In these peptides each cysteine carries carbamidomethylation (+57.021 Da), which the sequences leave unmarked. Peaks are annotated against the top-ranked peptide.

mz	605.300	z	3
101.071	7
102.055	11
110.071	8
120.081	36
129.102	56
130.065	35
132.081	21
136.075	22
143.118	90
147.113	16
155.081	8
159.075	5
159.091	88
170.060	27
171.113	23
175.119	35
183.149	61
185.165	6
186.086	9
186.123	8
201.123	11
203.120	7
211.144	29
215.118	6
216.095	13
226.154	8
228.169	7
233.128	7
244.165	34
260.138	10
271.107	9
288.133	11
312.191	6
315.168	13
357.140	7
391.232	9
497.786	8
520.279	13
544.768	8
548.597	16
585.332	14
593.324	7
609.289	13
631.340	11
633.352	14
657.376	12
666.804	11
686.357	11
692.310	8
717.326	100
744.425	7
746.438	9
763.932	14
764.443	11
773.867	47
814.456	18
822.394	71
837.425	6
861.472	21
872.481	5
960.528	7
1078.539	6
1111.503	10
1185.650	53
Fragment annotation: y11^2 (717.326), a2 (143.118), immonium W (159.091), y13^2 (822.394), y12^2 (773.867), y1 (175.119), b2 (171.113), y13^3 (548.597), y9^2 (609.289), immonium E (102.055), y10^2 (666.804), y5 (686.357), b10-NH3 (1111.503), y8^2 (544.768), internal PLT (312.191)
Likeliest peptide: GIPLTDEDRMPWLDR
Estimated probability: 99%
Modified residues: none; Elemental formula: C79H124N22O25S; Theoretical neutral mass: 1812.8829 Da; Matched intensity: 42%; Bonds covered: 8 of 14; Order taken from the database: G1-I2, D8-M10, P11-D14
Likely also present: WTNVKPQVDLIEFPK, 3+, precursor 605.33. Ions: y1 (147.113), y2 (244.165), b2 (288.133), y3 (391.232), y4 (520.279), y6 (746.438), y7 (861.472), y10 (1185.650)

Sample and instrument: The digestion used trypsin. For these measurements the instrument was Orbitrap Exploris 480 and fragmentation was done by HCD.